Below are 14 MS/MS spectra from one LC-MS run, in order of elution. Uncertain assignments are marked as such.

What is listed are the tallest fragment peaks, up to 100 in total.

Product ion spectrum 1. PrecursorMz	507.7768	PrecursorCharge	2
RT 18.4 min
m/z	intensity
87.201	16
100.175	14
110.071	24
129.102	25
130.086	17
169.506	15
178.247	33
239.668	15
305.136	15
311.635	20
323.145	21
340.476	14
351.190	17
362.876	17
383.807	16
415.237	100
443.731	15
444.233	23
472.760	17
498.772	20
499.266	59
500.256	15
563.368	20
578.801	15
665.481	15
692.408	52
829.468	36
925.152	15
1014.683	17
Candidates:
1) ANHEFLRK - 75%
Ions assigned: 110.071: Imm-H | 129.102: y1-H2O | 130.086: y1-NH3 | 305.136: b3-H2O | 323.145: b3 | 415.237: y6²⁺ | 498.772: precursor-H2O²⁺ | 499.266: precursor-NH3²⁺ | 563.368: y4 | 692.408: y5 | 829.468: y6

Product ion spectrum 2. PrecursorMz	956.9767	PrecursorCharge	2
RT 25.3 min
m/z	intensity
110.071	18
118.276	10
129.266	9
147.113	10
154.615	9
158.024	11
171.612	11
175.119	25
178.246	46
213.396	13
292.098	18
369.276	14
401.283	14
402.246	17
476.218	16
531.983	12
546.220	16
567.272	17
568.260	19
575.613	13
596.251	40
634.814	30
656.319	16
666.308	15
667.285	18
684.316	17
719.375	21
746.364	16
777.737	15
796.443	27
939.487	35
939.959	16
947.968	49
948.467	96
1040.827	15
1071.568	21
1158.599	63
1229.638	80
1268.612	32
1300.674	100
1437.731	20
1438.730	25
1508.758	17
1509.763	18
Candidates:
1) QM[Dioxidation]LAHAASFQGTHVINR - 85%
PTMs: dioxidation on M2
Mass error: +0.8 ppm
Backbone bonds with an ion: 10 of 16
Ions assigned: 110.071: Imm-H | 175.119: y1 | 292.098: b2 | 402.246: y3 | 476.218: b4 | 596.251: b5-NH3 | 656.319: a6 | 666.308: b6-H2O | 667.285: b6-NH3 | 684.316: b6 | 719.375: y13²⁺ | 796.443: y7 | 947.968: precursor-H2O²⁺ | 948.467: precursor-NH3²⁺ | 1071.568: y9 | 1158.599: y10 | 1229.638: y11 | 1300.674: y12 | 1437.731: y13 | 1438.730: y13 M+1 | 1508.758: y14 | 1509.763: y14 M+1

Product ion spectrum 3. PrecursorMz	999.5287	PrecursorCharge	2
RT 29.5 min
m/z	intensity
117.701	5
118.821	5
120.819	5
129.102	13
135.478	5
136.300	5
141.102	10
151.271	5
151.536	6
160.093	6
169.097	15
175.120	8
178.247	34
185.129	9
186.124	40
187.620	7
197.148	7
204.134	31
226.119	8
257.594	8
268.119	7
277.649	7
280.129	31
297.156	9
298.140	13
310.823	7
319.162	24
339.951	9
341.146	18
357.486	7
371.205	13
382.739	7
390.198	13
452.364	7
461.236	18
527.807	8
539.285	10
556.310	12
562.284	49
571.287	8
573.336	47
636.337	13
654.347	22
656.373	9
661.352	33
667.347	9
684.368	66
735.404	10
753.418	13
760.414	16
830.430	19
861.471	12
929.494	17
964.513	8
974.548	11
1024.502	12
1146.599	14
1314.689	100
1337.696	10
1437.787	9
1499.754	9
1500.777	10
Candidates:
1) LAEK[Carbamidomethyl]GQPAGDLTVVTAADGK - 70%
Ions assigned: 129.102: y1-H2O | 141.102: int PA-CO | 169.097: int PA | 185.129: b2 | 186.124: y2-H2O | 204.134: y2 | 226.119: int QP | 297.156: int QPA | 319.162: y3 | 341.146: int PAGD | 371.205: int K[Carbamidomethyl]GQ | 390.198: y4 | 461.236: y5 | 539.285: b5-NH3 | 556.310: b5 | 562.284: y6 | 656.373: a6 | 661.352: y7 | 667.347: b6-NH3 | 684.368: b6 | 760.414: y8 | 861.471: y9 | 974.548: y10 | 1024.502: b10 | 1146.599: y12 | 1314.689: y14 | 1337.696: b13

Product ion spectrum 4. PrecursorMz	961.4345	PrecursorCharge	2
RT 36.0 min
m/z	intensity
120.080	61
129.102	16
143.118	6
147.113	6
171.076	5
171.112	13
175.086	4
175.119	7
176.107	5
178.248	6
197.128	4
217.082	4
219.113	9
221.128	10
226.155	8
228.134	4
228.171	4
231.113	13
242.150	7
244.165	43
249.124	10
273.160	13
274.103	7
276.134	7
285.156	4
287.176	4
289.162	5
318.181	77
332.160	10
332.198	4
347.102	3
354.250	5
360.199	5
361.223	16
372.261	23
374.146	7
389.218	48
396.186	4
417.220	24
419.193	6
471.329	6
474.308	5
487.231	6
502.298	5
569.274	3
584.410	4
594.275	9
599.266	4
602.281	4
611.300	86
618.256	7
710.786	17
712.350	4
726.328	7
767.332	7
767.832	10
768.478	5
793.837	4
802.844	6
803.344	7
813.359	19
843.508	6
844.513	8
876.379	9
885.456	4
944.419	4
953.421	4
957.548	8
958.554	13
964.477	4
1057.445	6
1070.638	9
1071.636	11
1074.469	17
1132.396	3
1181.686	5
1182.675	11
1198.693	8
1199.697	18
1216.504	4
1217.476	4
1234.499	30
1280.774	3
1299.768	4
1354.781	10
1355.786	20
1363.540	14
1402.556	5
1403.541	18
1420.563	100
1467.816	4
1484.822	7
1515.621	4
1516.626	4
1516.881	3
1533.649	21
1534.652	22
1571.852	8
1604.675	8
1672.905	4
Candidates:
1) GLFAIGEC[Carbamidomethyl]NFSDH[Carbamidomethyl]GANR - 90%
PTMs: carbamidomethylation on C8 and carbamidomethylation on H13
Mass error: +0.4 ppm
Backbone bonds with an ion: 14 of 16
From protein: succinate dehydrogenase (sdhA, A0A0S3UKA6)
Ions assigned: 120.080: Imm-F | 143.118: a2 | 171.112: b2 | 175.119: y1 | 219.113: int FA | 242.150: int AIG | 289.162: y2 | 318.181: b3 | 332.198: int LFA | 347.102: int GEC[Carbamidomethyl] | 360.199: y3 | 361.223: a4 | 389.218: b4 | 417.220: y4 | 474.308: a5 | 502.298: b5 | 594.275: y5-NH3 | 611.300: y5 | 710.786: y12²⁺ | 726.328: y6 | 767.332: y13²⁺ | 767.832: y13²⁺ M+1 | 793.837: y14-H2O²⁺ | 802.844: y14²⁺ | 803.344: y14²⁺ M+1 | 813.359: y7 | 876.379: y15²⁺ | 1057.445: y9-NH3 | 1074.469: y9 | 1217.476: y10-NH3 | 1234.499: y10 | 1363.540: y11 | 1402.556: y12-H2O | 1403.541: y12-NH3 | 1420.563: y12 | 1516.626: y13-NH3 | 1533.649: y13 | 1534.652: y13 M+1 | 1604.675: y14

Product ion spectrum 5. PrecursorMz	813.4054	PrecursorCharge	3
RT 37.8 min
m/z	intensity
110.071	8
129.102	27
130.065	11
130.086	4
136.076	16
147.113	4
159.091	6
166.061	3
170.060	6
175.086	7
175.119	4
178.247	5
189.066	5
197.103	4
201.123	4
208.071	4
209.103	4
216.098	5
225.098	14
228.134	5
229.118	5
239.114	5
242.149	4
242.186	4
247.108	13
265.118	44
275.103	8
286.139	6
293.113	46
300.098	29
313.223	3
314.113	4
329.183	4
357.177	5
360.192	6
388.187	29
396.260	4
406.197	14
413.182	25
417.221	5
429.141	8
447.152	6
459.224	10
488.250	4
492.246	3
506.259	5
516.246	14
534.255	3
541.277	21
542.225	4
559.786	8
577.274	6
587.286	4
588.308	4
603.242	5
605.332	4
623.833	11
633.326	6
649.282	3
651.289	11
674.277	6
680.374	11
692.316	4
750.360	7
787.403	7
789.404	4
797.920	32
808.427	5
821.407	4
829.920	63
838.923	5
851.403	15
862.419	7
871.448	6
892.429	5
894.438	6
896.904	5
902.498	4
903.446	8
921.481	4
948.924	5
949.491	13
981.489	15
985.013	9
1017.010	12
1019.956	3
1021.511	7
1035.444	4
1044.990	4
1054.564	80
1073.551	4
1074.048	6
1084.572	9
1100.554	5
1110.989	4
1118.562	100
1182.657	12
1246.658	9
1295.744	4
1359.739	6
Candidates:
1) EYLAGVEW[Oxidation]DIKPGITVSM[Oxidation]GGQR - 75%
Ions assigned: 136.076: Imm-Y | 159.091: Imm-W | 175.119: y1 | 201.123: int TV | 228.134: int AGV | 229.118: int VE | 242.149: int LAG | 242.186: int IK | 265.118: a2 | 275.103: b2-H2O | 286.139: int GVE | 293.113: b2 | 357.177: int AGVE | 388.187: b3-H2O | 396.260: int IKPG | 406.197: b3 | 417.221: y4 | 429.141: int EW[Oxidation]D-H2O | 447.152: int EW[Oxidation]D | 459.224: b4-H2O | 506.259: a5 | 516.246: b5-H2O | 534.255: b5 | 559.786: y11²⁺ | 587.286: y6-CH4SO | 605.332: a6 | 623.833: y12²⁺ | 633.326: b6 | 651.289: y6 | 680.374: y13²⁺ | 750.360: y7 | 787.403: y8-CH4SO | 829.920: y15-H2O²⁺ | 838.923: y15²⁺ | 851.403: y8 | 871.448: y16-CH4SO²⁺ | 894.438: y16-H2O²⁺ | 903.446: y16²⁺ | 949.491: y18-CH4SO²⁺ | 981.489: y18²⁺ | 985.013: y19-CH4SO²⁺ | 1017.010: y19²⁺ | 1021.511: y10 | 1054.564: y11-CH4SO | 1073.551: y20²⁺ | 1074.048: y20²⁺ M+1 | 1100.554: y11-H2O | 1118.562: y11 | 1182.657: y12-CH4SO | 1246.658: y12 | 1295.744: y13-CH4SO | 1359.739: y13

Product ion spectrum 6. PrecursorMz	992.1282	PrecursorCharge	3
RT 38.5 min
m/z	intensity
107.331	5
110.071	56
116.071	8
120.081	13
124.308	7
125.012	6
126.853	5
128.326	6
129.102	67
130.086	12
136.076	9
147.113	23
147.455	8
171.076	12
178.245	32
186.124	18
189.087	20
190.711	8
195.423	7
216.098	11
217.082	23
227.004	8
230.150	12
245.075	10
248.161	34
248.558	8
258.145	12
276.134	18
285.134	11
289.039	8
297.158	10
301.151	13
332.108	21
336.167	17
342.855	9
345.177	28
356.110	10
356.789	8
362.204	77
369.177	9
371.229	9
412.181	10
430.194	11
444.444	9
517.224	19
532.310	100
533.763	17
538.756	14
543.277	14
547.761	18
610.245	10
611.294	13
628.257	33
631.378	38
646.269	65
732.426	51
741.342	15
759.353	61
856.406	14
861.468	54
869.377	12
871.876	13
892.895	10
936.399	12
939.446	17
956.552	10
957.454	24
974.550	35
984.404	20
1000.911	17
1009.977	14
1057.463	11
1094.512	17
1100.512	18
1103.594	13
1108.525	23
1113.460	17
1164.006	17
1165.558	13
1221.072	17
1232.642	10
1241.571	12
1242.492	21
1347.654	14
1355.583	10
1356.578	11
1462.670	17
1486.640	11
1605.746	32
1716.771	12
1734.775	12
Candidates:
1) TDDGKEIPTHFQE[Methyl]DDEEIETVGINTK - 80%
2) TDDGKEIPTHFQED[Methyl]DEEIETVGINTK - 5%
Localization is not certain.
Ions assigned, assuming the first: 110.071: Imm-H | 116.071: y2-NH3²⁺ | 120.081: Imm-F | 129.102: y1-H2O | 130.086: y1-NH3 | 147.113: y1 | 186.124: int GK | 189.087: a2 | 216.098: int NT | 217.082: b2 | 230.150: y2-H2O | 245.075: int DE | 248.161: y2 | 258.145: y5-NH3²⁺ | 276.134: int FQ | 285.134: int HF | 301.151: int DGK | 332.108: b3 | 336.167: int PTH | 345.177: y3-NH3 | 362.204: y3 | 371.229: int KEI | 430.194: int DGKE | 517.224: b5 | 532.310: y5 | 538.756: b10-H2O²⁺ | 547.761: b10²⁺ | 611.294: int PTHFQ | 628.257: b6-H2O | 631.378: y6 | 646.269: b6 | 732.426: y7 | 741.342: b7-H2O | 759.353: b7 | 856.406: b8 | 861.468: y8 | 871.876: b15²⁺ | 936.399: b16²⁺ | 939.446: b9-H2O | 957.454: b9 | 974.550: y9 | 1057.463: b18²⁺ | 1094.512: b10 | 1103.594: y10 | 1108.525: y19²⁺ | 1164.006: b20-NH3²⁺ | 1221.072: y21-NH3²⁺ | 1232.642: y11 | 1241.571: b11 | 1347.654: y12 | 1605.746: y14 | 1716.771: y15-NH3

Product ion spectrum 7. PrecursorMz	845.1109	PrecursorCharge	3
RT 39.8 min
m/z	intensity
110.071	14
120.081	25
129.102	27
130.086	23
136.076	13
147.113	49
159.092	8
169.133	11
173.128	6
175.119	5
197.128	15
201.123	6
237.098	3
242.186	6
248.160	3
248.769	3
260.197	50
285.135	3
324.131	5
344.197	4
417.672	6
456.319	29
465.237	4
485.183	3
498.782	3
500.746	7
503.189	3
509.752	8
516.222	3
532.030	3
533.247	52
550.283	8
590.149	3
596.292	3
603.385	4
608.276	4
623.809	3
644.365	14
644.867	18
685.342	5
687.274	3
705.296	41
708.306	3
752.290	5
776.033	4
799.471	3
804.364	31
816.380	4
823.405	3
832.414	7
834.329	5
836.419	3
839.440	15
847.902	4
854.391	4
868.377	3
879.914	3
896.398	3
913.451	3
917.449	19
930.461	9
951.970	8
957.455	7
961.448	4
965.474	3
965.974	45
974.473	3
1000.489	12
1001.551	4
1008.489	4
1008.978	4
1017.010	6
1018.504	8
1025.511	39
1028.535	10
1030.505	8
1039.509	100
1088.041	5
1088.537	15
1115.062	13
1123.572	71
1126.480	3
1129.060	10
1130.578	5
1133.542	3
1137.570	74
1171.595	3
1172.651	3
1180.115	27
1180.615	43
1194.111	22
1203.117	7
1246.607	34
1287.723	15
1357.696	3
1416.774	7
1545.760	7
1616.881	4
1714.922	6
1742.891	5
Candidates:
1) RFNDGDVITVEPW[Oxidation]RSAAFPVIK - 70%
Ions assigned: 120.081: Imm-F | 129.102: y1-H2O | 130.086: y1-NH3 | 147.113: y1 | 159.092: Imm-W | 169.133: int PV-CO | 173.128: int TV-CO | 197.128: int PV | 201.123: int TV | 242.186: y2-H2O | 260.197: y2 | 344.197: int FPV | 456.319: y4 | 500.746: b9-H2O²⁺ | 509.752: b9²⁺ | 516.222: b4-NH3 | 533.247: b4 | 550.283: b10-H2O²⁺ | 603.385: y5 | 623.809: b11²⁺ | 644.365: y11²⁺ | 644.867: y11²⁺ M+1 | 685.342: int PW[Oxidation]RSAA | 705.296: b6 | 804.364: b7 | 839.440: precursor-NH3³⁺ | 917.449: b8 | 930.461: b16²⁺ | 957.455: b17-NH3²⁺ | 965.974: b17²⁺ | 1000.489: b9-H2O | 1018.504: b9 | 1030.505: b18-H2O²⁺ | 1039.509: b18²⁺ | 1088.041: b19²⁺ | 1129.060: b20-NH3²⁺ | 1137.570: b20²⁺ | 1172.651: y10-H2O | 1180.115: y21-H2O²⁺ | 1180.615: y21-H2O²⁺ M+1 | 1194.111: b21²⁺ | 1246.607: b11 | 1287.723: y11 | 1416.774: y12 | 1616.881: y14

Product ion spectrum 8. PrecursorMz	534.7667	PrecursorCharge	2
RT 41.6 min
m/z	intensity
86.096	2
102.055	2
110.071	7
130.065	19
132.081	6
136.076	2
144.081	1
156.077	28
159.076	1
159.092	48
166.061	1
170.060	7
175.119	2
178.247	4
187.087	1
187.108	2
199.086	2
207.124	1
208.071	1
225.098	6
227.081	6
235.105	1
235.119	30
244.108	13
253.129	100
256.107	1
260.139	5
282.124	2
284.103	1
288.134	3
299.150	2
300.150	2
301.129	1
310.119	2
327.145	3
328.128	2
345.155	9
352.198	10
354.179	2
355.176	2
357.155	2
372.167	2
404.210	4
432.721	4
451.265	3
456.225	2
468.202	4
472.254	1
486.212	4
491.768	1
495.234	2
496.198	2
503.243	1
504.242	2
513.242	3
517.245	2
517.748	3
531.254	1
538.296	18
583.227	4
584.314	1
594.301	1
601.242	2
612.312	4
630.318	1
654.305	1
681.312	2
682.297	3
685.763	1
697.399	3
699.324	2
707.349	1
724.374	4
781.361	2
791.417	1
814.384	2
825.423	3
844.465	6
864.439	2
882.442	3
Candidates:
1) WGTWSVVPH - 99%
PTMs: none
Mass error: -0.0 ppm
Backbone bonds with an ion: 8 of 8
Ions assigned: 110.071: Imm-H | 156.077: y1 | 159.076: int GT | 159.092: Imm-W | 187.108: int SV | 235.119: y2-H2O | 244.108: b2 | 253.129: y2 | 260.139: int TW-CO | 288.134: int TW | 327.145: b3-H2O | 345.155: b3 | 352.198: y3 | 404.210: y7-H2O²⁺ | 432.721: y8-H2O²⁺ | 451.265: y4 | 472.254: int WSVV | 538.296: y5 | 699.324: b6-H2O | 724.374: y6 | 825.423: y7 | 864.439: y8-H2O | 882.442: y8

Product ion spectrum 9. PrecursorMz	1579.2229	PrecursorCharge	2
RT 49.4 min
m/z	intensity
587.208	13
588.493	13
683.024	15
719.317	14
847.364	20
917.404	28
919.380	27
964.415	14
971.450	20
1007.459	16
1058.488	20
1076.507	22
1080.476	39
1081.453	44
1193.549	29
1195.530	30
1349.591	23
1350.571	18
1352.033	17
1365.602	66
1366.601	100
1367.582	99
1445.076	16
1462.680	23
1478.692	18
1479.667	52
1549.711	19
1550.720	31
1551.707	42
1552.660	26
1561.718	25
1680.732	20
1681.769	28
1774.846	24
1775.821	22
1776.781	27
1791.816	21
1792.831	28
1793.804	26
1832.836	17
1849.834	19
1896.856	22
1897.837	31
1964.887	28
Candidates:
1) FSTSN[Deamidated]DQIISPASQMALGDIYANNNQNDK - 55%
2) FSTSNDQ[Deamidated]IISPASQMALGDIYANNNQNDK - 25%
Localization is not certain.
Ions assigned, assuming the first: 917.404: y8 | 1007.459: b9 | 1076.507: b10-H2O | 1080.476: y9 | 1193.549: y10 | 1365.602: y12 | 1366.601: y12 M+1 | 1478.692: y13 | 1549.711: y14 | 1550.720: y14 M+1 | 1680.732: y15 | 1774.846: b17-H2O | 1775.821: b17-NH3 | 1791.816: y16-NH3 | 1792.831: b17 | 1832.836: b18-NH3 | 1849.834: b18 | 1964.887: b19

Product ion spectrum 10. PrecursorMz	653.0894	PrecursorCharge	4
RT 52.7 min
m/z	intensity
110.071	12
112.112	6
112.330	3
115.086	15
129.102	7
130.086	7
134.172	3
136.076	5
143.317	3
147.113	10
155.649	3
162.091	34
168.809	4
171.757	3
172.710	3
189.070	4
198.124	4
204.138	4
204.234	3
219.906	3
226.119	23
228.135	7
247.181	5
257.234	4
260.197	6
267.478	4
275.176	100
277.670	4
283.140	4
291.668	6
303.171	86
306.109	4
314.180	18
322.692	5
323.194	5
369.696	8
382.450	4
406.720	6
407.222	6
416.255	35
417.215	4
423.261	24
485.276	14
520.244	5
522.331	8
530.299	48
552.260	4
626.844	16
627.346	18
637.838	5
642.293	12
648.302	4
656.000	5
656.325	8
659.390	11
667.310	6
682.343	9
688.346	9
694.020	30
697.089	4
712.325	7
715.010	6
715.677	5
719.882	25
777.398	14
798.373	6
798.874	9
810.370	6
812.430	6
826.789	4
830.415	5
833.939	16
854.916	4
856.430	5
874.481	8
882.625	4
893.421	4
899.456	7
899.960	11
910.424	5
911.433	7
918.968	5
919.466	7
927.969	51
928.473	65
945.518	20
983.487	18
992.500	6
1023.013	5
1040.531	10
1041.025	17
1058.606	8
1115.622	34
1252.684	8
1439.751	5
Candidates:
1) [Delta:H(2)C(2)]-IYLNPQGMLDWHGLASQHVYLK - 90%
PTMs: an acetaldehyde adduct on the N-terminus
Mass error: +0.9 ppm
Backbone bonds with an ion: 19 of 21
Ions assigned: 110.071: Imm-H | 112.112: a1 | 129.102: y1-H2O | 130.086: y1-NH3 | 136.076: Imm-Y | 147.113: y1 | 189.070: int GM | 198.124: int PQ-CO | 226.119: int PQ | 228.135: int LN | 260.197: y2 | 275.176: a2 | 283.140: int PQG | 303.171: b2 | 416.255: b3 | 423.261: y3 | 522.331: y4 | 530.299: b4 | 552.260: int LDWH | 626.844: y11²⁺ | 627.346: b5 | 642.293: int PQGMLD | 659.390: y5 | 694.020: y18³⁺ | 719.882: y12²⁺ | 777.398: y13²⁺ | 812.430: b7 | 833.939: y14²⁺ | 874.481: y7 | 899.456: y15²⁺ | 899.960: y15²⁺ M+1 | 918.968: y16-H2O²⁺ | 919.466: y16-NH3²⁺ | 927.969: y16²⁺ | 928.473: y16²⁺ M+1 | 945.518: y8 | 983.487: y17-NH3²⁺ | 1040.531: y18²⁺ | 1041.025: y18²⁺ M+1 | 1058.606: y9 | 1115.622: y10 | 1252.684: y11

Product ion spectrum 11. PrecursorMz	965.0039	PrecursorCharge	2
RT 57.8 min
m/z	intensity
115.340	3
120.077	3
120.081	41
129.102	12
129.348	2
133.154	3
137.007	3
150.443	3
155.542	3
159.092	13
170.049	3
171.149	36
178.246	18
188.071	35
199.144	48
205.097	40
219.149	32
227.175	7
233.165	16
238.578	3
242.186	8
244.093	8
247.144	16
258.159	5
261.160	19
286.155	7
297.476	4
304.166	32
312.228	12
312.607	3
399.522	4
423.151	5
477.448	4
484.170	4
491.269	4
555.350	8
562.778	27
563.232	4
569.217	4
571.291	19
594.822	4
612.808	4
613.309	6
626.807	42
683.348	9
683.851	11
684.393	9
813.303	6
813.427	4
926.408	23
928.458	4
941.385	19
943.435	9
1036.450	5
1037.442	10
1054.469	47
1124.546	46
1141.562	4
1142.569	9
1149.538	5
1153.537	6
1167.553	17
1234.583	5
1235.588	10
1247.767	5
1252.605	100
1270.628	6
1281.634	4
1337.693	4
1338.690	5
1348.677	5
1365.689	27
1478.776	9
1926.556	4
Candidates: no peptide assigned

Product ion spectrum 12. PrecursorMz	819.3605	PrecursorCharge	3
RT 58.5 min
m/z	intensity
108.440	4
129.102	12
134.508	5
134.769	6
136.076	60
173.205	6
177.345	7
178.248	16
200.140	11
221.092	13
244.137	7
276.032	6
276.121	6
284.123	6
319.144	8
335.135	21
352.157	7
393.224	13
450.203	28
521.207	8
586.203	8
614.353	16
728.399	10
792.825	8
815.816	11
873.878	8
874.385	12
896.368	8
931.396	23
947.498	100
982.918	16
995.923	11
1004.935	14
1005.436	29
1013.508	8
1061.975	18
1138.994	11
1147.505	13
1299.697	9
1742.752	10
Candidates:
1) YGNLFDMYEEITDVNPGELAK, carrying a calcium ion in place of two protons (+37.947 Da) at an undetermined site - 40%
Ions assigned: 129.102: y1-H2O | 136.076: Imm-Y | 200.140: y2-H2O | 221.092: b2 | 284.123: int PGE | 335.135: b3 | 614.353: y6 | 728.399: y7 | 873.878: y15²⁺ | 874.385: y15²⁺ M+1 | 931.396: y16²⁺ | 995.923: y17-H2O²⁺ | 1004.935: y17²⁺ | 1005.436: y17²⁺ M+1

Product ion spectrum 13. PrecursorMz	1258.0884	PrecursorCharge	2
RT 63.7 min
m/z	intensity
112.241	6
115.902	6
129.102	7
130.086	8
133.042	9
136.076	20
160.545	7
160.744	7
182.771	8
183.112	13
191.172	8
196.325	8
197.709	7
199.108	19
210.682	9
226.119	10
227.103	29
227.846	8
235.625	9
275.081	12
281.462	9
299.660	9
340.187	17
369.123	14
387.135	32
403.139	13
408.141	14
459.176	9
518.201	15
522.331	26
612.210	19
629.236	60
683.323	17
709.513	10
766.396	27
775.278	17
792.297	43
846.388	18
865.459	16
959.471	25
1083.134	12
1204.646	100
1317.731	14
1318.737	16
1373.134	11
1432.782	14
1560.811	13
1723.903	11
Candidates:
1) [Delta:H(2)C(2)]-EAC[Carbamidomethyl]NQYYENIPEIVEDYLVK - 90%
PTMs: an acetaldehyde adduct on the N-terminus and carbamidomethylation on C3
Mass error: -0.1 ppm
Backbone bonds with an ion: 10 of 19
Ions assigned: 129.102: y1-H2O | 130.086: y1-NH3 | 133.042: Imm-C(cam) | 136.076: Imm-Y | 199.108: a2 | 227.103: b2 | 275.081: int C[Carbamidomethyl]N | 340.187: int IPE | 369.123: b3-H2O | 387.135: b3 | 403.139: int C[Carbamidomethyl]NQ | 408.141: int EDY | 522.331: y4 | 612.210: b5-NH3 | 629.236: b5 | 683.323: int PEIVED | 766.396: y6 | 775.278: b6-NH3 | 792.297: b6 | 865.459: y7 | 1204.646: y10 | 1317.731: y11 | 1318.737: y11 M+1 | 1560.811: y13 | 1723.903: y14

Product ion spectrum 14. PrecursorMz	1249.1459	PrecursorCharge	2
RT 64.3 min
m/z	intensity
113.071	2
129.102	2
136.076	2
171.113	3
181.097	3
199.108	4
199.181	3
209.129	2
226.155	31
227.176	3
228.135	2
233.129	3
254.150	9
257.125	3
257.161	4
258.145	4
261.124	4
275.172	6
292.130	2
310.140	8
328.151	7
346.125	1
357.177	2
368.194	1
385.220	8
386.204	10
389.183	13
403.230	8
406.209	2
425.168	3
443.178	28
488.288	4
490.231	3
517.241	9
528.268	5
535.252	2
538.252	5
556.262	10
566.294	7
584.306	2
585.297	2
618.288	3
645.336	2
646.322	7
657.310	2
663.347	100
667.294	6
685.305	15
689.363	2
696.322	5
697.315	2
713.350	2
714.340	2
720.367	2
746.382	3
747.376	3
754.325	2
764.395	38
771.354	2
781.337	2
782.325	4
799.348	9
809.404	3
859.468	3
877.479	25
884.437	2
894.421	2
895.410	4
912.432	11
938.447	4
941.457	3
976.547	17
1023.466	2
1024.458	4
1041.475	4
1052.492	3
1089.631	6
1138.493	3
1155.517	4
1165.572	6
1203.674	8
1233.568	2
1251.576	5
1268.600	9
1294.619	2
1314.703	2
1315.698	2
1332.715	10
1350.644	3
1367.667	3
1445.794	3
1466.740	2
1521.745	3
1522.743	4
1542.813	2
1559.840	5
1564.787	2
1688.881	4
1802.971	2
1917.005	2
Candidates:
1) [Delta:H(2)C(2)]-NIPTEDLENLENLVLTPYQQK - 85%
PTMs: an acetaldehyde adduct on the N-terminus
Mass error: +1.0 ppm
Backbone bonds with an ion: 16 of 20
Ions assigned: 113.071: a1 | 129.102: y1-H2O | 136.076: Imm-Y | 171.113: int PT-CO | 181.097: int PT-H2O | 199.108: int PT | 226.155: a2 | 228.135: int NL | 233.129: int PY-CO | 254.150: b2 | 257.125: int QQ | 257.161: y2-H2O | 258.145: y2-NH3 | 261.124: int PY | 275.172: y2 | 292.130: int YQ | 310.140: int PTE-H2O | 328.151: int PTE | 346.125: int TED | 357.177: int LEN | 385.220: y3-H2O | 386.204: y3-NH3 | 389.183: int PYQ | 403.230: y3 | 443.178: int PTED | 490.231: int TPYQ | 517.241: int PYQQ | 556.262: int PTEDL | 566.294: y4 | 646.322: y5-NH3 | 663.347: y5 | 685.305: int PTEDLE | 696.322: b6 | 746.382: y6-H2O | 764.395: y6 | 809.404: b7 | 859.468: y7-H2O | 877.479: y7 | 938.447: b8 | 976.547: y8 | 1052.492: b9 | 1089.631: y9 | 1165.572: b10 | 1203.674: y10 | 1294.619: b11 | 1314.703: y11-H2O | 1315.698: y11-NH3 | 1332.715: y11 | 1445.794: y12 | 1521.745: b13 | 1522.743: b13 M+1 | 1542.813: y13-NH3 | 1559.840: y13 | 1688.881: y14 | 1917.005: y16

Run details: The analysed material came from Prevotella intermedia ATCC 25611 = DSM 20706. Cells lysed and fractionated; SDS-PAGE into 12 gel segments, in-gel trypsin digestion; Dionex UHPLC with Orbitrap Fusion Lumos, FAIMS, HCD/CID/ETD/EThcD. Recorded for this sample: strain: ATCC 25611. Enzyme used for proteolysis: trypsin. MS instrument: Orbitrap Fusion Lumos.